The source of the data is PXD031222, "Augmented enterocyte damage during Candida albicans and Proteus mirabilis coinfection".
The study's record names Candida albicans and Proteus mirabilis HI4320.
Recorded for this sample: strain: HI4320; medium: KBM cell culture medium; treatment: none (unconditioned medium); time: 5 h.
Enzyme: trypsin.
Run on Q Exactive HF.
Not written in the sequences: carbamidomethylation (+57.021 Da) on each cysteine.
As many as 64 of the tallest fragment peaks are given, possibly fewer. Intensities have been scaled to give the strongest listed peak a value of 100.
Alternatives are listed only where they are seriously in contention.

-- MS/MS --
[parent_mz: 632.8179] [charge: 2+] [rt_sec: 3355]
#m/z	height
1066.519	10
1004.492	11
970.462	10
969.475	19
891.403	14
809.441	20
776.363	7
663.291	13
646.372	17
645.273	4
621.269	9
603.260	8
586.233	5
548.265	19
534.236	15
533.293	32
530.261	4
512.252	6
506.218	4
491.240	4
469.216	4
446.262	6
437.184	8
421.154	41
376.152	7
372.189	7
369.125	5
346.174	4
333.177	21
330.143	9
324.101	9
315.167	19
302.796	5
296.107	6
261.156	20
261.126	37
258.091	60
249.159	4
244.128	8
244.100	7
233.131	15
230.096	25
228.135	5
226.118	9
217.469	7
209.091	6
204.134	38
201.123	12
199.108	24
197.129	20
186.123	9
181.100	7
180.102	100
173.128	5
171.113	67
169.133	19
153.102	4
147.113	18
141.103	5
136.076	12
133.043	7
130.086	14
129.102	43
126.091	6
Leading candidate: PTPCYISIEGK
Posterior probability: 0.50
Next best: PTPCYLSIEGK (0.50)
Leucine and isoleucine cannot be told apart here.
Measured neutral mass: 1263.621 Da
Interpreted peaks under the best match: 171.113 [a2]; 129.102 [y1-H2O]; 421.154 [int(PCY)]; 204.134 [y2]; 533.293 [y5]; 199.108 [b2]; 333.177 [y3]; 809.441 [y7]; 315.167 [y3-H2O]; 969.475 [y8]; 147.113 [y1]; 646.372 [y6]; 534.236 [int(PCYI)]; 130.086 [y1-NH3]; 136.076 [Imm-Y]; 1066.519 [y9]; 186.123 [y2-H2O]; 621.269 [int(PCYIS)]; 437.184 [int(CYI)]; 133.043 [Imm-C(cam)]; 181.100 [b2-H2O]; 446.262 [y4]
Probable co-eluting peptide: IM[Oxidation]IDLDGTENK, charge 2, m/z 632.81; its peaks: 261.126 [b2]; 261.156 [y2]; 548.265 [y5]; 663.291 [y6]; 891.403 [y8]; 1004.492 [y9]